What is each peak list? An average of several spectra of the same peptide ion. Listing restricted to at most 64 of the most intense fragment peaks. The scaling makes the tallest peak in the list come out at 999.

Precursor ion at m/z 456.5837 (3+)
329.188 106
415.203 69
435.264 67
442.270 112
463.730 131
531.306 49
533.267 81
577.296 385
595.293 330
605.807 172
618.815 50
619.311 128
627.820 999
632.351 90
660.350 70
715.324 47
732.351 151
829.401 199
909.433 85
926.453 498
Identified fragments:
mz,ion
435.26,y(3) +FLR
595.29,y(4) +C(+57.02)
732.35,y(5) +H
829.40,y(6) +P
415.20,y(6)++
926.45,y(7) +P
463.73,y(7)++
577.30,y(9)++ +AR
627.82,y(10)++ +T
442.27,b(4)
715.32,y(5)-NH3
909.43,y(7)-NH3
533.27,y(8)-NH3++
618.82,y(10)-H2O++
619.31,y(10)-NH3++
329.19,int TAR
Peptide: LTARPPHC(+57.02)FLR (99%)
Modified residues: carbamidomethylation on C8 | Formula: C61H98N20O14S | Calculated monoisotopic mass: 1366.7292 Da | Share of listed intensity explained: 90% | Cleavages seen: 7 of 10 | Residues whose order the peaks leave open: A3-R4, F9-R11

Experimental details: Biological source: Zea mays. The experiment used CID for fragmentation.